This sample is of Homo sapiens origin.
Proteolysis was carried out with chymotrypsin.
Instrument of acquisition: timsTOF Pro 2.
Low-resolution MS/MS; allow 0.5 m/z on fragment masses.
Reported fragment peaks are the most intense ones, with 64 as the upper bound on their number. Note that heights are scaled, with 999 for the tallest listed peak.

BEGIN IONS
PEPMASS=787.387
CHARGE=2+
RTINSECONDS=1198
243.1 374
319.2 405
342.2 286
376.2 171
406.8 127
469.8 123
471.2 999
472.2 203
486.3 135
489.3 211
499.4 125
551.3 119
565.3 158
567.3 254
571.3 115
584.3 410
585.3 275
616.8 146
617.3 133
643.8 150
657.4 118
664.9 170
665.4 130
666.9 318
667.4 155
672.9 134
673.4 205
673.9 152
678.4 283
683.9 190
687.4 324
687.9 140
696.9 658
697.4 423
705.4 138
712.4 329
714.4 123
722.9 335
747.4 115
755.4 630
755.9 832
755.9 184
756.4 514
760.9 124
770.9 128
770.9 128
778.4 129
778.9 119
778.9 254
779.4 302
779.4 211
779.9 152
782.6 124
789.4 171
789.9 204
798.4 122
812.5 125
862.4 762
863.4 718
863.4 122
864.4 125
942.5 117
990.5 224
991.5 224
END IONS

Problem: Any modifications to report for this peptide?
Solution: Yes, this peptide has oxidation on M9.

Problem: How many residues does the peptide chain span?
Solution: Peptide length = 13 residues.

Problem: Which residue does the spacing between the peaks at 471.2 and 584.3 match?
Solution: The gap amounts to 113.1; the matching residue is leucine or isoleucine (L/I) at residue mass 113.1.

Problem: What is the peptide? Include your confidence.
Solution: NQVEIKPEM(ox)IGHY (0.99)

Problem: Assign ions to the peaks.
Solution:
m/z 319.2: y2
m/z 376.2: y3
m/z 489.3: y4
m/z 862.4: y7
m/z 990.5: y8
m/z 616.8: y10²⁺
m/z 243.1: b2
m/z 342.2: b3
m/z 471.2: b4
m/z 584.3: b5
m/z 712.4: b6
m/z 696.9: b12²⁺
m/z 567.3: b5-NH3
m/z 778.4: precursor-H2O²⁺
m/z 472.2: b4+i

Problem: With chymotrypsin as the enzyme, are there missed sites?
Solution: None were missed.

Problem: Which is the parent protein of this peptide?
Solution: Small ribosomal subunit protein uS19 (RPS15, P62841), residues 103 to 115.